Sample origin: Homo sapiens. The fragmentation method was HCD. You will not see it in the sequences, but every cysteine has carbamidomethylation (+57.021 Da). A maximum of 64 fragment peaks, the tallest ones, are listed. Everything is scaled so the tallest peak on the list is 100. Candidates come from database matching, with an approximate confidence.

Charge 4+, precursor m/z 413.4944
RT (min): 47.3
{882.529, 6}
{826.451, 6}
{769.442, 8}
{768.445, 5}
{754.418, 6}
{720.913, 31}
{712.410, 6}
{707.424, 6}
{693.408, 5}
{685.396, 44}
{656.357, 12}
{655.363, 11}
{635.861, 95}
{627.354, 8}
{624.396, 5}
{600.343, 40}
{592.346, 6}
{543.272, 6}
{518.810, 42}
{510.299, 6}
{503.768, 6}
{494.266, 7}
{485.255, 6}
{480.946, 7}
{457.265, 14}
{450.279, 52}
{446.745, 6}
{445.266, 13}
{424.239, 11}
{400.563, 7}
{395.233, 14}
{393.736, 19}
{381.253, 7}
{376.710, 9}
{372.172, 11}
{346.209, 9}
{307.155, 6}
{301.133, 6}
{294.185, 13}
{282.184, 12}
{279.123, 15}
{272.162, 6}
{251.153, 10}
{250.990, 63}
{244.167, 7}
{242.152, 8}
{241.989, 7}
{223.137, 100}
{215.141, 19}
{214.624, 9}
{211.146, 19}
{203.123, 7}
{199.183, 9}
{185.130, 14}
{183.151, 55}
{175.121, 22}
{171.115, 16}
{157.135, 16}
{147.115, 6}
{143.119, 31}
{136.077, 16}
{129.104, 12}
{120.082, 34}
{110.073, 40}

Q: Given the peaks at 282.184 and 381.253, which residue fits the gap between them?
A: The peaks are 99.069 apart, matching valine (V) with residue mass 99.068.

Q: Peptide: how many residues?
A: 14 residues.

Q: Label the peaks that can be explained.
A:
223.14 y3(2+)
635.86 y10(2+)
183.15 a2
450.28 y7(2+)
685.40 y11(2+)
518.81 y8(2+)
110.07 imm(H)
600.34 y9(2+)
720.91 y12(2+)
143.12 internal-AV-CO
175.12 y1
393.74 y6(2+)
211.15 b2
136.08 imm(Y)
171.12 internal-AV
157.14 internal-LA-CO
185.13 internal-LA
457.27 y11(3+)
445.27 y3
282.18 b3
656.36 y5-NH3
424.24 y10(3+)
372.17 internal-AYH
655.36 y5-H2O
251.15 internal-HL
376.71 b7(2+)
214.62 y3-NH3(2+)
346.21 y8(3+)
242.15 internal-AVA
769.44 y6-NH3
400.56 y9(3+)
381.25 b4
480.95 y12(3+)
485.26 internal-AYHL
882.53 y7-NH3
510.30 y8-NH3(2+)
543.27 y4-NH3
301.13 internal-YH

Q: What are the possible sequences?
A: PLAVAYHLIIDNRR - 99%

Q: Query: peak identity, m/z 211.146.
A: That peak, m/z 211.146, is b2: the first 2 residues (PL), charge 1+.

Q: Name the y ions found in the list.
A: y1, y3, y6, y7, y8, y9, y10, y11 and y12.

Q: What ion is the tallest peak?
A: The ion y3(2+) gives the peak at m/z 223.137; it corresponds to the last 3 residues (NRR), charge 2+.

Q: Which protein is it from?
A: 5'-AMP-activated protein kinase catalytic subunit alpha-1 (PRKAA1, Q13131), residues 330 to 343.